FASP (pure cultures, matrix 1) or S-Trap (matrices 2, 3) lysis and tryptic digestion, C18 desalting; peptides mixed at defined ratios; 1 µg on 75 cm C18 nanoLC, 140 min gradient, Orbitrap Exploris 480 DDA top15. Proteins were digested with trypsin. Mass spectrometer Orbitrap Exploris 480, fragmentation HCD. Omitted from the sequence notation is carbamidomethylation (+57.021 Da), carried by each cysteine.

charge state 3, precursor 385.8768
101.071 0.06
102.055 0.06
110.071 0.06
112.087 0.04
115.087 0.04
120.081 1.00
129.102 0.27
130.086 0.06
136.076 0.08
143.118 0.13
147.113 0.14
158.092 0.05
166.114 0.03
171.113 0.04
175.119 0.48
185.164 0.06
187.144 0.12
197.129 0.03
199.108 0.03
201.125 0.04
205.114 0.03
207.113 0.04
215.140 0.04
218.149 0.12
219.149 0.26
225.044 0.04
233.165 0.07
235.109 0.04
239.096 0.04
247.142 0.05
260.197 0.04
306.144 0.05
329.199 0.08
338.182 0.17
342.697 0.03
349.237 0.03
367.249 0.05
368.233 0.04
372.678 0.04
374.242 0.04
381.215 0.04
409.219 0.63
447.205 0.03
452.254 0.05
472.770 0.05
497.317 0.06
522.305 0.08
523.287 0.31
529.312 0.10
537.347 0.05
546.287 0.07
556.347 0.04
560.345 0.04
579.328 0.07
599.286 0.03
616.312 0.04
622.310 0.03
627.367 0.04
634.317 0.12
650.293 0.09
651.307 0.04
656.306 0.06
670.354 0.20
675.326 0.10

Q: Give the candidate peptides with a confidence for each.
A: FKAETGIAYR, near certain

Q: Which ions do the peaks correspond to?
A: imm. F at 120.081, y3 at 409.219, y1 at 175.119, y2 at 338.182, internal-GI-CO at 143.118, b6 at 634.317, b3-H2O at 329.199, y4 at 522.305, imm. Y at 136.076, y5 at 579.328, imm. E at 102.055, y1-NH3 at 158.092, internal-GI at 171.113, internal-AY-CO at 207.113, b6-H2O at 616.312, imm. R-NH3 at 112.087, internal-AY at 235.109, y3^2 at 205.114

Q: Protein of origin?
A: Outer membrane basic lipo-protein (RL0196, Q1MMW7, Rhizobium johnstonii), residues 50 to 59 (other genes whose proteins hold it: 10).

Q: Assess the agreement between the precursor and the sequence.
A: By calculation the m/z is 385.8767, which means an error of +0.1 ppm.